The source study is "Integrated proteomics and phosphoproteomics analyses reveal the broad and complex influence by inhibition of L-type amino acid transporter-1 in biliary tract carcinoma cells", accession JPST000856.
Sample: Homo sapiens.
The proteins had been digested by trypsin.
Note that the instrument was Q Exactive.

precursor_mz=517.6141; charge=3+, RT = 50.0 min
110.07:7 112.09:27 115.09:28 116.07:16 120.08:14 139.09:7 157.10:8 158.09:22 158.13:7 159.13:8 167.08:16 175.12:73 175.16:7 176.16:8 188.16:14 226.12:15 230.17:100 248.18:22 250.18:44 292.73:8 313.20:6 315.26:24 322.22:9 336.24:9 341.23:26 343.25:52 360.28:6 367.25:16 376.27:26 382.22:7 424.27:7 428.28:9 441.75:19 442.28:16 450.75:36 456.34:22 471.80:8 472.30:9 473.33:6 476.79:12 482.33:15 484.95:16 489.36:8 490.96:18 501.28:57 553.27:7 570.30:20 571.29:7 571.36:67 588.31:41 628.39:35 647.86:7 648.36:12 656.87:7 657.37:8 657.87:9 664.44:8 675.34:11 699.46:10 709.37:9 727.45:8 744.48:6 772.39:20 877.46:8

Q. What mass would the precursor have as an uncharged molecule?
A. M = (m/z − 1.00728) × 3 = 1549.820 Da.

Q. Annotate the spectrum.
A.
mz,ion
175.12,y1
588.31,y5
675.34,y6
772.39,y7
343.25,b1
250.18,b2^2
158.09,y1-17
570.30,y5-18
571.29,y5-17
482.33,b2-17
341.23,b4-98^2
315.26,a1
484.95,precursor-98^3
112.09,imm(R-17)
230.17,whole tag

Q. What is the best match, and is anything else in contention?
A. (+229.16)-LRLS(+79.97)PSPTSQR, confident

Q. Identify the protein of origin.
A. Prelamin-A/C (LMNA, P02545), residues 387 to 397.

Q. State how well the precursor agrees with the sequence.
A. The mass error is +1.6 ppm, as the calculated m/z is 517.6133.

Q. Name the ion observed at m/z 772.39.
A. m/z 772.39 is identified as y7, representing the last 7 residues (PSPTSQR), charge 1+.